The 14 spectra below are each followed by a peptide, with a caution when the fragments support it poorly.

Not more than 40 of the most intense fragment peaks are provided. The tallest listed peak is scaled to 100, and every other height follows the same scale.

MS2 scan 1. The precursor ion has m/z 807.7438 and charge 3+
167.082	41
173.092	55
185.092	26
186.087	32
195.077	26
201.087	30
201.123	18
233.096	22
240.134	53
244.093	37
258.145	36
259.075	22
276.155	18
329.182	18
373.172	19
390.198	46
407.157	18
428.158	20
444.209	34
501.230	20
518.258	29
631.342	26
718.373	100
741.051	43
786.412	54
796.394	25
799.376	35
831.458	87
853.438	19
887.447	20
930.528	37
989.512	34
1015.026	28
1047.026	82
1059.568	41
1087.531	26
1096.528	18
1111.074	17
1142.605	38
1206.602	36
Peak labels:
- 276.155: y_2
- 390.198: y_3
- 518.258: y_4
- 631.342: y_5
- 718.373: y_6
- 831.458: y_7
- 930.528: y_8
- 1059.568: y_9
- 1206.602: y_10
- 989.512: y_17++
- 1047.026: y_18++
- 1111.074: y_19++
- 741.051: y_19+++
- 201.087: b_2
- 329.182: b_3
- 444.209: b_4
- 1087.531: b_10
- 258.145: y_2-H2O
- 373.172: y_3-NH3
- 501.230: y_4-NH3
- 1142.605: y_10-CH4SO
- 1015.026: y_18-CH4SO++
- 173.092: a_2
- 786.412: prec-CH4SO+++
- 201.123: int IS
- 244.093: int NE
Peptide matches:
#1 AEKN(+0.98)SNVETLKM(+15.99)EVISLQNEK: confident
Intensity explained: 73%; Bonds covered: 13 of 20

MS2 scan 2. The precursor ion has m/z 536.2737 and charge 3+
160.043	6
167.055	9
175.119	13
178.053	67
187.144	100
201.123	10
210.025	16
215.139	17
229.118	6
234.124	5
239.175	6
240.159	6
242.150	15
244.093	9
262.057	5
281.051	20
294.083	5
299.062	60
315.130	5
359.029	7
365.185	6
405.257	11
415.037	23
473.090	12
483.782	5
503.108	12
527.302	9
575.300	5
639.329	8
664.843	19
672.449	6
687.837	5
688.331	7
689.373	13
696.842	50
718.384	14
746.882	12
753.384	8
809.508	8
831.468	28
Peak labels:
- 365.185: y_3
- 575.300: y_9++
- 639.329: y_10++
- 696.842: y_11++
- 753.384: y_12++
- 215.139: b_2
- 687.837: y_11-H2O++
- 688.331: y_11-NH3++
- 187.144: a_2
- 315.130: int DQA
Peptide matches:
#1 TLDQAIM(+57.02)KFHSMK: doubtful
#2 TLDQAIMKFH(+57.02)SMK: doubtful
#3 TLDQAIMK(+57.02)FHSMK: doubtful
The peaks do not settle the modification site.

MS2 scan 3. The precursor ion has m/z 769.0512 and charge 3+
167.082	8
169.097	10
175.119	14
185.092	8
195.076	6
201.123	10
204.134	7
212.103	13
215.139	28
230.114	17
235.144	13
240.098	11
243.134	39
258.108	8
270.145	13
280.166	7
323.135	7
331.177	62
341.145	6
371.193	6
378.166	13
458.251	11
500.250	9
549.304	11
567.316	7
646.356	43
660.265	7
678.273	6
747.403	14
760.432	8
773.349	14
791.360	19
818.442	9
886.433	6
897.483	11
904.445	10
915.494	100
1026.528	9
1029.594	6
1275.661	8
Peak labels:
- 549.304: y_4
- 646.356: y_5
- 747.403: y_6
- 818.442: y_7
- 915.494: y_8
- 458.251: y_8++
- 243.134: b_2
- 678.273: b_6
- 791.360: b_7
- 904.445: b_8
- 331.177: y_2-H2O
- 897.483: y_8-H2O
- 1026.528: y_9-NH3
- 660.265: b_6-H2O
- 773.349: b_7-H2O
- 886.433: b_8-H2O
- 215.139: a_2
- 167.082: int PS-H2O
- 169.097: int PA
- 185.092: int PS
- 201.123: int SL
- 212.103: int QT-H2O
- 230.114: int QT
- 240.098: int EQ-H2O
- 258.108: int EQ
- 270.145: int PAT
- 371.193: int LEQ
- 500.250: int PSLW(+15.99)
- 567.316: int PATPSL
Peptide matches:
#1 IETSC(+57.02)SLLEQTQPATPSLW(+15.99)K: tentative

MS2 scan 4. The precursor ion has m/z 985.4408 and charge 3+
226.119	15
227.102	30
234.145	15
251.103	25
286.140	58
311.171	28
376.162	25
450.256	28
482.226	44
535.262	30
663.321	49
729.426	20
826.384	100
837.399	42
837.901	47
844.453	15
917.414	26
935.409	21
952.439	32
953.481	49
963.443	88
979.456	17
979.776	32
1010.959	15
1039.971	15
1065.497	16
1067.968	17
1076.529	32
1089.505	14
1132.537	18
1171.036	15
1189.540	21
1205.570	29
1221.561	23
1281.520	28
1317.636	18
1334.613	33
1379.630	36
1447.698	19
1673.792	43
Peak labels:
- 535.262: y_4
- 663.321: y_5
- 826.384: y_6
- 963.443: y_7
- 482.226: y_7++
- 1076.529: y_8
- 1205.570: y_9
- 1334.613: y_10
- 1447.698: y_11
- 1673.792: y_13
- 837.399: y_13++
- 917.414: y_14++
- 1067.968: y_16++
- 286.140: b_3
- 935.409: b_8
- 1281.520: b_10
- 376.162: y_2-NH3
- 227.102: int PE
- 837.901: y_13++ iso1
Peptide matches:
#1 GLDYENKDWC(+57.02)PELEELHYQAAW(+31.99)R: fairly confident
Intensity explained: 62%; Bonds covered: 13 of 22

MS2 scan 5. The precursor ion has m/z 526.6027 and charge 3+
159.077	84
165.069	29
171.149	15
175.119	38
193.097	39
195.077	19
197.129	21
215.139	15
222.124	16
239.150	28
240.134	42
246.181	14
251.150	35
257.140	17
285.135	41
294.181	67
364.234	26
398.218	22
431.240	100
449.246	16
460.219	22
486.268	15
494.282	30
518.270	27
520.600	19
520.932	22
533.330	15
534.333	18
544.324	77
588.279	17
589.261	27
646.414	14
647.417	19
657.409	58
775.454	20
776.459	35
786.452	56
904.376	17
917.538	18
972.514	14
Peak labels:
- 294.181: y_2
- 431.240: y_3
- 544.324: y_4
- 657.409: y_5
- 786.452: y_6
- 972.514: y_7
- 239.150: b_2-H2O
- 240.134: b_2-NH3
- 460.219: b_4-NH3
- 588.279: b_5-H2O
- 589.261: b_5-NH3
- 904.376: b_7-NH3
- 520.600: prec-H2O+++
- 520.932: prec-NH3+++
- 251.150: int IH
- 257.140: int HF-CO
- 285.135: int HF
- 364.234: int IIH
- 398.218: int IHF
Peptide matches:
#1 QKGYEE(+57.02)EIIHFK: leaning

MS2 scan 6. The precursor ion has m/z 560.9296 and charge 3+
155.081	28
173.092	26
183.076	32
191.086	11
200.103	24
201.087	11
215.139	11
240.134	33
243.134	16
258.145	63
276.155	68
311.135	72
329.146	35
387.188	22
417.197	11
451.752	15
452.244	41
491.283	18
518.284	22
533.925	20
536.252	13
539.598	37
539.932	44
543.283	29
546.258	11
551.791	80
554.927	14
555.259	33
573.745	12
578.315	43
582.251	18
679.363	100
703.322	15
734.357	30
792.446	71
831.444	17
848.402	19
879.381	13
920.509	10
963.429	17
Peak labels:
- 276.155: y_2
- 518.284: y_4
- 734.357: y_6
- 848.402: y_7
- 963.429: y_8
- 417.197: b_6++
- 582.251: b_9++
- 703.322: b_11++
- 258.145: y_2-H2O
- 387.188: y_3-H2O
- 240.134: b_2-NH3
- 573.745: b_9-NH3++
- 539.598: prec-CH4SO+++
- 554.927: prec-H2O+++
- 555.259: prec-NH3+++
- 539.932: prec-CH4SO+++ iso1
Peptide matches:
#1 KQM(+15.99)EK(+57.02)DNSELEEK: tentative
#2 KQM(+15.99)E(+57.02)KDNSELEEK: doubtful
#3 K(+57.02)QM(+15.99)EKDNSELEEK: doubtful
The peaks do not settle the modification site.

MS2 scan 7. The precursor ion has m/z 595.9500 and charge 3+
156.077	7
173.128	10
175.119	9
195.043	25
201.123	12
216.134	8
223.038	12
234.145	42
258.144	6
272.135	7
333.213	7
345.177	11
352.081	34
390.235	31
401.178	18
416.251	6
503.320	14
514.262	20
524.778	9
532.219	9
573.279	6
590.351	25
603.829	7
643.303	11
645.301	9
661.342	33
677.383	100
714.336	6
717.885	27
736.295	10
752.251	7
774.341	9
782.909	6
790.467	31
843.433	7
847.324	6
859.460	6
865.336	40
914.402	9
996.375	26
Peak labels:
- 234.145: y_2
- 333.213: y_3
- 390.235: y_4
- 503.320: y_5
- 590.351: y_6
- 677.383: y_7
- 790.467: y_8
- 603.829: y_11++
- 661.342: y_12++
- 717.885: y_13++
- 223.038: b_2
- 352.081: b_3
- 736.295: b_6
- 865.336: b_7
- 996.375: b_8
- 216.134: y_2-H2O
- 847.324: b_7-H2O
- 195.043: a_2
- 173.128: int IS-CO
- 201.123: int IS
- 258.144: int SLG
- 272.135: int DR
- 345.177: int SSLG
- 401.178: int DRE
- 514.262: int EIDR
- 532.219: int DREM
Peptide matches:
#1 C(+47.98)AEIDREMISSLGVSK: fairly confident
Intensity explained: 84%; Bonds covered: 13 of 15

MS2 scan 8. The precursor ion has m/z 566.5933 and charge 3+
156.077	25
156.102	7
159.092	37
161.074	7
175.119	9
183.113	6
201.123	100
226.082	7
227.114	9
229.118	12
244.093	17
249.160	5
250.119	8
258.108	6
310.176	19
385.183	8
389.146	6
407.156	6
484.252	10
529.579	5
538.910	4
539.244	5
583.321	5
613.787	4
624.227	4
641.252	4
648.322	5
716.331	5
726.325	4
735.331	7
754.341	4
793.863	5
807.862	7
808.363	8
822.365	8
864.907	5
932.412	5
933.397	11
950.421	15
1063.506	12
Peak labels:
- 310.176: y_2
- 822.365: y_7
- 950.421: y_8
- 1063.506: y_9
- 613.787: y_10++
- 735.331: y_12++
- 229.118: b_2
- 932.412: y_8-H2O
- 933.397: y_8-NH3
- 726.325: y_12-H2O++
- 201.123: a_2
- 226.082: int QD(-18.01)
- 244.093: int EN
- 389.146: int ENY-H2O
- 407.156: int ENY
Peptide matches:
#1 DIENYIQD(-18.01)GKDDYK: doubtful
#2 DIENYIQDGKD(-18.01)DYK: doubtful
#3 DIENYIQDGKDD(-18.01)YK: doubtful
The peaks do not settle the modification site.

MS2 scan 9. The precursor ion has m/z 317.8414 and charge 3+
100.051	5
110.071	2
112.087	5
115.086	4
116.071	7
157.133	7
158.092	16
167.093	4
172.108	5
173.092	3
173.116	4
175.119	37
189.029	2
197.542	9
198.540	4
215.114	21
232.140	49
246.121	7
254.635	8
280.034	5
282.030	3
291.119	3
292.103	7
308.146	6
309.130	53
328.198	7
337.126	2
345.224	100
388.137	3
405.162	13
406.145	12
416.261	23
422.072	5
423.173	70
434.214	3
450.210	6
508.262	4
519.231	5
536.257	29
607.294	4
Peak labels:
- 175.119: y_1
- 232.140: y_2
- 345.224: y_3
- 173.116: y_3++
- 416.261: y_4
- 309.130: b_2
- 423.173: b_3
- 536.257: b_4
- 607.294: b_5
- 158.092: y_1-NH3
- 215.114: y_2-NH3
- 328.198: y_3-NH3
- 291.119: b_2-H2O
- 292.103: b_2-NH3
- 405.162: b_3-H2O
- 406.145: b_3-NH3
- 519.231: b_4-NH3
- 508.262: a_4
- 110.071: immonium H
- 112.087: immonium R-NH3
Peptide matches:
#1 NH(+57.02)NLALGR: tentative
#2 (+57.02)-NHNLALGR: doubtful
The peaks do not settle the modification site.

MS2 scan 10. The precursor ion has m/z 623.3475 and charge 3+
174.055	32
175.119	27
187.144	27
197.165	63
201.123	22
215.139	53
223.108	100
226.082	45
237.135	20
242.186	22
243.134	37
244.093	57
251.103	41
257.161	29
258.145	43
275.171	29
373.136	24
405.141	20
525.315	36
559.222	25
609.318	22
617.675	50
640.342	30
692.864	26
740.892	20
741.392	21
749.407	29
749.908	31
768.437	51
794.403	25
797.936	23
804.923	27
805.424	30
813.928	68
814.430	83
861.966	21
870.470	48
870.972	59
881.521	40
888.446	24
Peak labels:
- 275.171: y_2
- 525.315: y_4
- 640.342: y_5
- 768.437: y_6
- 881.521: y_7
- 692.864: y_11++
- 749.407: y_12++
- 813.928: y_13++
- 870.470: y_14++
- 242.186: b_2
- 888.446: b_7
- 740.892: b_12++
- 257.161: y_2-H2O
- 258.145: y_2-NH3
- 804.923: y_13-H2O++
- 741.392: b_6-H2O
- 617.675: prec-NH3+++
- 215.139: int IE-CO
- 243.134: int IE
- 405.141: int GW(+31.99)E
- 749.908: y_12++ iso1
- 805.424: y_13-H2O++ iso1
- 814.430: y_13++ iso1
- 870.972: y_14++ iso1
Peptide matches:
#1 KIELGW(+31.99)EVIKDHLQK: fairly confident
Intensity explained: 61%; Bonds covered: 11 of 14

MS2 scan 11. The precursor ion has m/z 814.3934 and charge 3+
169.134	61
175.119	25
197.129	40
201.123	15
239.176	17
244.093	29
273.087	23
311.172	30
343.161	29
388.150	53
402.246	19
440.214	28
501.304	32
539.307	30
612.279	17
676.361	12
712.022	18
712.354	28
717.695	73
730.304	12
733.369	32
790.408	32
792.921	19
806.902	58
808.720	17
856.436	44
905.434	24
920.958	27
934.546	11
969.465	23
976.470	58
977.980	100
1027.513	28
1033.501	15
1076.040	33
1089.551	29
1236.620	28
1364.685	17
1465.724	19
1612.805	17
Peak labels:
- 175.119: y_1
- 402.246: y_3
- 539.307: y_4
- 676.361: y_5
- 790.408: y_6
- 905.434: y_7
- 976.470: y_8
- 1089.551: y_9
- 1236.620: y_10
- 1364.685: y_11
- 733.369: y_12++
- 1612.805: y_13
- 806.902: y_13++
- 856.436: y_14++
- 920.958: y_15++
- 977.980: y_16++
- 1027.513: y_17++
- 1076.040: y_18++
- 717.695: y_18+++
- 388.150: b_3
- 730.304: b_6
- 969.465: y_16-NH3++
- 273.087: b_2-H2O
- 808.720: prec-NH3+++
- 169.134: int PV-CO
- 197.129: int PV
- 244.093: int NE
- 311.172: int PVN
- 343.161: int VNE
- 440.214: int PVNE
Peptide matches:
#1 (+27.99)-DFPVNEVFTQFLADNHHQVR: fairly confident
Intensity explained: 85%; Bonds covered: 17 of 19

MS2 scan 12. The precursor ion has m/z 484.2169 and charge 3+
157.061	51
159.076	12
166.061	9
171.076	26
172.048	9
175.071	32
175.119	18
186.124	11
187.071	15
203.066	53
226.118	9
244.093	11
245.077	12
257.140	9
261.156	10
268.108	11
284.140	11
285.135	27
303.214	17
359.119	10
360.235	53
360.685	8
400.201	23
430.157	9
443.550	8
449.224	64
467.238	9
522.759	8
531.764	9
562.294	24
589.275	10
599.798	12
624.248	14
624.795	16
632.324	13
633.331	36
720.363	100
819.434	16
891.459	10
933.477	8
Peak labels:
- 175.119: y_1
- 360.235: y_2
- 562.294: y_4
- 633.331: y_5
- 720.363: y_6
- 360.685: y_6++
- 819.434: y_7
- 933.477: y_8
- 467.238: y_8++
- 531.764: y_9++
- 589.275: y_10++
- 624.795: y_11++
- 203.066: b_2
- 522.759: y_9-H2O++
- 175.071: a_2
- 159.076: int SA
- 187.071: int DA
- 244.093: int EN
- 245.077: int DE
- 359.119: int DEN
- 430.157: int ADEN
Peptide matches:
#1 SDADENVSASDK(+57.02)R: leaning

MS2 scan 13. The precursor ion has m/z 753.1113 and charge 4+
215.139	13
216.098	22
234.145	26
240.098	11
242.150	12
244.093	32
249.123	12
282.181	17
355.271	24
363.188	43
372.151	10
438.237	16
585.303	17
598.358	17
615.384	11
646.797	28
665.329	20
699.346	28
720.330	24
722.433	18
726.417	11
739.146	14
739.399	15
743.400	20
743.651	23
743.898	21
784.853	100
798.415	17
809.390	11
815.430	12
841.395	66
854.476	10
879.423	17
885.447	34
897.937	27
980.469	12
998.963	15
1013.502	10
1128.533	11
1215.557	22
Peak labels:
- 234.145: y_2
- 438.237: y_4
- 585.303: y_5
- 699.346: y_6
- 798.415: y_7
- 885.447: y_8
- 1013.502: y_9
- 1128.533: y_10
- 1215.557: y_11
- 646.797: b_10++
- 720.330: b_11++
- 784.853: b_12++
- 841.395: b_13++
- 897.937: b_14++
- 998.963: b_16++
- 216.098: int QS
- 244.093: int DQ
Peptide matches:
#1 K(+57.02)YC(+57.02)MGDRPVQFEILSDQSVNFGFSK: tentative
#2 KYC(+57.02)M(+57.02)GDRPVQFEILSDQSVNFGFSK: doubtful
#3 (+57.02)-KYC(+57.02)MGDRPVQFEILSDQSVNFGFSK: doubtful
#4 KYC(+57.02)MGD(+57.02)RPVQFEILSDQSVNFGFSK: doubtful
The peaks do not settle the modification site.

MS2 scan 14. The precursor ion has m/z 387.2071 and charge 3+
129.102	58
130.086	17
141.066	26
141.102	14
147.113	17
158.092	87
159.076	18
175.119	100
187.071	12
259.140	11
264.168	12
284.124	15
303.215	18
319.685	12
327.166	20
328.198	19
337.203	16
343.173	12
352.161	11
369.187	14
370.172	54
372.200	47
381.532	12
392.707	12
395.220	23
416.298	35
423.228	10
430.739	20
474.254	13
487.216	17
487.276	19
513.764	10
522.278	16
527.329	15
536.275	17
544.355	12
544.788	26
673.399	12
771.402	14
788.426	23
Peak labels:
- 147.113: y_1
- 303.215: y_2
- 416.298: y_3
- 544.355: y_4
- 673.399: y_5
- 337.203: y_5++
- 788.426: y_6
- 487.276: y_7++
- 544.788: y_8++
- 187.071: b_2
- 487.216: b_4
- 129.102: y_1-H2O
- 130.086: y_1-NH3
- 527.329: y_4-NH3
- 264.168: y_4-NH3++
- 328.198: y_5-H2O++
- 771.402: y_6-NH3
- 536.275: y_8-NH3++
- 159.076: a_2
- 381.532: prec-NH3+++
Peptide matches:
#1 ADK(+57.02)DEQIRK: leaning

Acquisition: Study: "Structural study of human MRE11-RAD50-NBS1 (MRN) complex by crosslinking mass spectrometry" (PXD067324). The sample was taken from Homo sapiens. Protease for the digest: trypsin. Which instrument? Orbitrap Exploris 480. The software merged each recognised isotope cluster into one peak at charge 1.